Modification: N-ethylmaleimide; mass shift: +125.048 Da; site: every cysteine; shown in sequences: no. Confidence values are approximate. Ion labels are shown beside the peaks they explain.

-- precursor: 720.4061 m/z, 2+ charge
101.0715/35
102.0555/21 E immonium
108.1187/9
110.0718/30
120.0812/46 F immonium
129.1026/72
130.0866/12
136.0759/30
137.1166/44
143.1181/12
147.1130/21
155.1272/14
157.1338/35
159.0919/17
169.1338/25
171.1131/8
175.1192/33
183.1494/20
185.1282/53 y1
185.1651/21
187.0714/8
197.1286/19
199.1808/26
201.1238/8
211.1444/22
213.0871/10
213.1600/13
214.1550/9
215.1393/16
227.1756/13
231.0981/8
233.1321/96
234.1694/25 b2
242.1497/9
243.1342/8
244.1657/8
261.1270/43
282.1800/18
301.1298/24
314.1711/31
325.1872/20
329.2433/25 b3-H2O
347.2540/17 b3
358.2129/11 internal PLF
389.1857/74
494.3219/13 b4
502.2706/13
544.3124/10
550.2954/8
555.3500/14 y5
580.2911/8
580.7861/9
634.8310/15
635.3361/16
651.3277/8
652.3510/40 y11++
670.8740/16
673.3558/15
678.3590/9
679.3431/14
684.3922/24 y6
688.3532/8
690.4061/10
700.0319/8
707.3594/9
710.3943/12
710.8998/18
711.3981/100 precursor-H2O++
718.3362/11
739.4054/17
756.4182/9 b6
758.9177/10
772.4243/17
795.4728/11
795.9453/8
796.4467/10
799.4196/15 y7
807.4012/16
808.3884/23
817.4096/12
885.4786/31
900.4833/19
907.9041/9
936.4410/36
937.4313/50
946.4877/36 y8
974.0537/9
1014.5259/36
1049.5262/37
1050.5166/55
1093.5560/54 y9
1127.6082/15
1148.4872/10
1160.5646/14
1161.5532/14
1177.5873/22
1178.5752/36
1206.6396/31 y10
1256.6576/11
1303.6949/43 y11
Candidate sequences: {"K[Label:13C(6)15N(2)]PLFFDEGTVLR[Label:13C(6)15N(4)]": "high, 99%"}
Precursor error: +2.6 ppm | Share of listed intensity explained: 26% | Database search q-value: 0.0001

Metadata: Sample from Drosophila melanogaster. Conditions of this sample: strain: S2R+; material: cells; silac mix: Hakai knockdown (heavy) vs lacZ control knockdown (light), forward. The digestion used trypsin. Data were collected with HCD fragmentation on Q Exactive Plus.